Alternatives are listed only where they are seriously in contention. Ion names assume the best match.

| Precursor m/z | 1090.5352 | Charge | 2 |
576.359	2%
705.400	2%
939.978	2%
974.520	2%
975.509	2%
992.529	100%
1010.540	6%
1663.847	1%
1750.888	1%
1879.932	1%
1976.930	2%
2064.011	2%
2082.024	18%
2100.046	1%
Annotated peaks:
y17+ 1663.847
y18+ 1750.888
Proposed peptide: DSGVASTEDSSSSHITAAAIAAK(+4)
ID confidence: 60%

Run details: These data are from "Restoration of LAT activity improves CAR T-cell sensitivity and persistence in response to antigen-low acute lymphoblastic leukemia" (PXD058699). This one is from Homo sapiens. Digest: trypsin. Measurements were performed with Q Exactive HF-X as the instrument. These are deconvoluted peaks, so an ion of higher charge, the precursor included, can appear at its 1+ m/z.